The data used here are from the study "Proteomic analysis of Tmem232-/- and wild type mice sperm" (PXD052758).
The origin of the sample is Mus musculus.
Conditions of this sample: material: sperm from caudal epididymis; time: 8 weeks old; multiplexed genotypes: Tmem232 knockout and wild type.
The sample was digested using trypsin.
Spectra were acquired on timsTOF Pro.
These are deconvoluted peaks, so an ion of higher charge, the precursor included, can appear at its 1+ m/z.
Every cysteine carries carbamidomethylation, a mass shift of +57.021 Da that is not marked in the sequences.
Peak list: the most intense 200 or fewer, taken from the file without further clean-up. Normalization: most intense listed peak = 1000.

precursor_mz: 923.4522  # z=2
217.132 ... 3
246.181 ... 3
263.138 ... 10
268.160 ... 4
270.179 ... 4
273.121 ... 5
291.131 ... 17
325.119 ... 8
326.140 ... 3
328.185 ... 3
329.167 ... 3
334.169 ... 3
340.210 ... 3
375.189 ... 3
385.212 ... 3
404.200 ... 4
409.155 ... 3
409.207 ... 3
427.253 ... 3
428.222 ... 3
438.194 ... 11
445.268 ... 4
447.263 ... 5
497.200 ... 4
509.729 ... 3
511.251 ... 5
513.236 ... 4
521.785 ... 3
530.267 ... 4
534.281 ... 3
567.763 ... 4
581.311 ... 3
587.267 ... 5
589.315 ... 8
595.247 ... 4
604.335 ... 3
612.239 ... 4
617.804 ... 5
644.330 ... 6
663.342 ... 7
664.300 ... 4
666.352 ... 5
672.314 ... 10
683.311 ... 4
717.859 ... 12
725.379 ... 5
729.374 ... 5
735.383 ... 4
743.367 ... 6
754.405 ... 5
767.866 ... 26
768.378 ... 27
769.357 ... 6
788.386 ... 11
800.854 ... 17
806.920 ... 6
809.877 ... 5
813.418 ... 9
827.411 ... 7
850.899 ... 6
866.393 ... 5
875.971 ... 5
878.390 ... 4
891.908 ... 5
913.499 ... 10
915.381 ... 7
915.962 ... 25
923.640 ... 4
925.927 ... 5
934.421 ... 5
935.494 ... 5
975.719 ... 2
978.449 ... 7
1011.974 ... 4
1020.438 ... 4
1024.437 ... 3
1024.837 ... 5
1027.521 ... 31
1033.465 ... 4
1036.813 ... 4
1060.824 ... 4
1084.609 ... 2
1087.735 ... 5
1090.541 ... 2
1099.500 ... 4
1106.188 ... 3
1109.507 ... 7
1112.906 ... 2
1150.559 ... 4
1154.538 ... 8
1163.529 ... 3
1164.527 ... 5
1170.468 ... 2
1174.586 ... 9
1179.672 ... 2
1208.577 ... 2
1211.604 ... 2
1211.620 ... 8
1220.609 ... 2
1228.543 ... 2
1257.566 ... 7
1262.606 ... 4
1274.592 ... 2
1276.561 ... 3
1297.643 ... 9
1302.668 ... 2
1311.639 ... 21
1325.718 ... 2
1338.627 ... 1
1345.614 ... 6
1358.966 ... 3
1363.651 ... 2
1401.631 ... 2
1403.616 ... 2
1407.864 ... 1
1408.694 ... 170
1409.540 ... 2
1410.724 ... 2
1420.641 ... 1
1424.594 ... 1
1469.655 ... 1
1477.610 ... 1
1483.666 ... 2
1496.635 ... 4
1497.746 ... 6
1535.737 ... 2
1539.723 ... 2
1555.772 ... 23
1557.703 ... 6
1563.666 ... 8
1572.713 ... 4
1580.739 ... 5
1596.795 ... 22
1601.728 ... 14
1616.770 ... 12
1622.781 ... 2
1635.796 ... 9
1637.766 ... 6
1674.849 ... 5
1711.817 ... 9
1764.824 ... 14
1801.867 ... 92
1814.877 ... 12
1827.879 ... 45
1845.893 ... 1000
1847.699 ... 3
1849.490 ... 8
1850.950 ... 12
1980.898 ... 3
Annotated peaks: 246.181 = y(2); 445.268 = y(4); 813.418 = y(8); 1027.521 = y(10); 1174.586 = y(11); 1311.639 = y(12); 1408.694 = y(13); 1555.772 = y(14); 291.131 = b(2); 438.194 = b(3); 672.314 = b(5); 934.421 = b(7); 1033.465 = b(8); 1257.566 = b(10); 1401.631 = b(12); 800.854 = b(14)(2+); 850.899 = y(15)-H2O(2+); 273.121 = b(2)-H2O; 263.138 = a(2); 1845.893 = p
Top hit: [+26.0157]-TYFPHFDVSHGSAQVK, 35%; or something else, 65%